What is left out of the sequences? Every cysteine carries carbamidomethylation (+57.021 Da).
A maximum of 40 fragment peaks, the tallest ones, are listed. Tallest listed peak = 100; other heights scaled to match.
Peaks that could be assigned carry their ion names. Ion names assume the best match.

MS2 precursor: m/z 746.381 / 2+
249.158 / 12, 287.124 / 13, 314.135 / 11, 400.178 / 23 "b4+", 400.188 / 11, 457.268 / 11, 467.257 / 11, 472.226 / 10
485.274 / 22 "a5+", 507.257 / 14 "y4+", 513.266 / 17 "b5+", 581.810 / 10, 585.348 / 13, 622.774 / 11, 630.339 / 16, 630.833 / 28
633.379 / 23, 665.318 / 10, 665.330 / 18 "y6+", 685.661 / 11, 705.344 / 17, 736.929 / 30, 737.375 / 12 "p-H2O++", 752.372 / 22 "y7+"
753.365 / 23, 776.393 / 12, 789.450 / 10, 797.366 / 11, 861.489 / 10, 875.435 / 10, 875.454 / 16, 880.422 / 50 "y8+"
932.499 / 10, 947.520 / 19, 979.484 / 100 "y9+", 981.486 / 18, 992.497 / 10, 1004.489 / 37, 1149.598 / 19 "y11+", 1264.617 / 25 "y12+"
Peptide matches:
1. NLDGIVQSSACSIK (confidence 99%)
Elemental formula: C61H106N18O23S; Calculated monoisotopic mass: 1490.7399 Da; Intensity explained: 43%; Backbone bonds with an ion: 8 of 13; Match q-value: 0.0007; Taxon: Candidatus Lokiarchaeum; Measured neutral mass: 1490.747 Da

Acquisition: The analysed material came from Candidatus Lokiarchaeum ossiferum. Sample details: material: formaldehyde-crosslinked cell lysate; treatment: anti-Lokiactin antibody pull-down; extract: immunoprecipitation, on-bead digest. Enzyme: trypsin. The peptides were measured on timsTOF HT.